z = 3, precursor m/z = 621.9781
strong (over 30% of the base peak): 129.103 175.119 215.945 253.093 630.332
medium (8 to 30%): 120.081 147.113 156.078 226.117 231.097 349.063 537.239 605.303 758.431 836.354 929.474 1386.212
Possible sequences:
* HDVNAAGNGVGNKGNANVR (90%)
Mods: none
Theoretical neutral mass: 1862.9096 Da
Precursor mass error: +1.6 ppm
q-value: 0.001
Peaks accounted for:
175.12 y1
253.09 b2
537.24 b5
630.33 y6
758.43 y7
836.35 b9
929.47 y9

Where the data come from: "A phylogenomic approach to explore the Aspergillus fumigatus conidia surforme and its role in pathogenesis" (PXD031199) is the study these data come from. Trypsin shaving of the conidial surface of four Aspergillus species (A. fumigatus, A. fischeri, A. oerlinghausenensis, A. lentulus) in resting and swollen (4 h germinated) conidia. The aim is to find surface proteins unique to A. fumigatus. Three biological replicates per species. Conditions of this sample: material: conidial surface peptides (trypsin shaving); medium: potato dextrose agar. Proteins were proteolysed with trypsin. Data acquired on Q Exactive HF.